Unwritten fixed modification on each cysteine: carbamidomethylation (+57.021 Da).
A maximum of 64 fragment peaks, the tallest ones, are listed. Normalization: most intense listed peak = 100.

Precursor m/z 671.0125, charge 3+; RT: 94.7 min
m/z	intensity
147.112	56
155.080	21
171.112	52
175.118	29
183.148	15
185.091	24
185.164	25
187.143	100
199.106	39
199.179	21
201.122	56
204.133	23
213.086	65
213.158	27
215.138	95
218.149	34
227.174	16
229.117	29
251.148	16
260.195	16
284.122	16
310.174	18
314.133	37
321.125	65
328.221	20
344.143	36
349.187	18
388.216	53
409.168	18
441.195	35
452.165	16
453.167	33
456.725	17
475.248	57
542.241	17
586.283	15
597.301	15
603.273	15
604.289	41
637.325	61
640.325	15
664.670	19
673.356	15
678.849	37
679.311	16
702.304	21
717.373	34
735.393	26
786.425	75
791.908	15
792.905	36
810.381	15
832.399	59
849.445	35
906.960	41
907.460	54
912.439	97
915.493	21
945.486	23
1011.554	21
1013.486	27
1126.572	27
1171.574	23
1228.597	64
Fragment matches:
147.112,y1
204.133,y2
388.216,y4
475.248,y5
604.289,y6
717.373,y7
832.399,y8
945.486,y9
1171.574,y11
1228.597,y12
678.849,y13^2
735.393,y14^2
792.905,y15^2
849.445,y16^2
906.960,y17^2
637.325,y18^3
199.106,b2
314.133,b3
542.241,b5
586.283,y6-H2O
171.112,a2
284.122,GPE internal
344.143,DID internal
441.195,PDID internal
907.460,y17^2 isotope
Possible identities:
- TPDIDIKGPEIDIESPSGK - 50%
- TPDLDIKGPEIDIESPSGK - 50%
Mass alone cannot separate the I and L versions.
Observed mass: 2010.016 Da
Probably mixed in: TLLTPIYNDYK, charge 2, m/z 670.86; its peaks: b2 215.138, y2 310.174, b3 328.221, y5 702.304, y7 912.439, y8 1013.486, y9 1126.572

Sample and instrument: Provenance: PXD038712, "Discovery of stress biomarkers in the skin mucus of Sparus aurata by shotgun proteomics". The specimen is from Sparus aurata. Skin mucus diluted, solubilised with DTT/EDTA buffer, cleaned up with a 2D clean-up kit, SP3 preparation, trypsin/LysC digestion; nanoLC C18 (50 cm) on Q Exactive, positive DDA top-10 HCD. The sample: material: skin mucus; treatment: hypoxia. Proteins were cut into peptides with trypsin. Spectra were acquired on Q Exactive.